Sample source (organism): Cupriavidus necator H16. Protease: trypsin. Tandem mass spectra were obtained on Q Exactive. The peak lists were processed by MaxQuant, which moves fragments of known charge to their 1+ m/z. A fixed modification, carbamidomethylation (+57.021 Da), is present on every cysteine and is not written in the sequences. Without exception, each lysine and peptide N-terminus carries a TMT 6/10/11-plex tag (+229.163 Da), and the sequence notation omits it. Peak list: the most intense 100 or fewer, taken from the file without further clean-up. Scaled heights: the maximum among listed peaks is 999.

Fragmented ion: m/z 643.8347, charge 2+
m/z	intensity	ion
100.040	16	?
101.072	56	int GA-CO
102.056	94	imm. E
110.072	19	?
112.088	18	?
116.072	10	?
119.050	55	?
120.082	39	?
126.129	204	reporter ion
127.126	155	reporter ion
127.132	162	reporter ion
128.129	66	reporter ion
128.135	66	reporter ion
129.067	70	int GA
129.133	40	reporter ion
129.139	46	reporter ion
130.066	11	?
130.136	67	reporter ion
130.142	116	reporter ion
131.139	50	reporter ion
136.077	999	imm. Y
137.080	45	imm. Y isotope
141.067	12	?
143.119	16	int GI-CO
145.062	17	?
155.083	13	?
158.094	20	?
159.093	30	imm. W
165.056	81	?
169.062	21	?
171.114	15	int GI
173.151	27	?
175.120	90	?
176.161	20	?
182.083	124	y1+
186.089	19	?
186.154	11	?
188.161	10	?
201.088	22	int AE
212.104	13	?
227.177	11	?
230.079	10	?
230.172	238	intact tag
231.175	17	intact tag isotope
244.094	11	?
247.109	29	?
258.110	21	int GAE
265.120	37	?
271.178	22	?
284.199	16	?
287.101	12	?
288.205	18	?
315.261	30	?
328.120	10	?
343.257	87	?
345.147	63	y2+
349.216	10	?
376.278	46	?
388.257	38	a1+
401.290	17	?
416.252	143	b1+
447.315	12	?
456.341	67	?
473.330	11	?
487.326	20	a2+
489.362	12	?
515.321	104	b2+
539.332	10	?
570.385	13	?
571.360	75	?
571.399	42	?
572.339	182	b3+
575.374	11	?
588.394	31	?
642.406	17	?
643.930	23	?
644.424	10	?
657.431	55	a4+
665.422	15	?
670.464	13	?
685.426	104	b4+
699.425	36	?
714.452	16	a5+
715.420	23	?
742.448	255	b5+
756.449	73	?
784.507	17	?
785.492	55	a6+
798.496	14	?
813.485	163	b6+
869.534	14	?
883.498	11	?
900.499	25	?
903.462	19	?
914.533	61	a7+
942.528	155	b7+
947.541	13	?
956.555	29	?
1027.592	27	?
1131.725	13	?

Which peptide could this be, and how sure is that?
{"WVGIGAEYY": "very strong, 99%"}

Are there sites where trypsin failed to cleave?
No.

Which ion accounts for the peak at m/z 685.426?
The peak at m/z 685.426 is the ion b4+, which here means the first 4 residues (WVGI), charge 1+.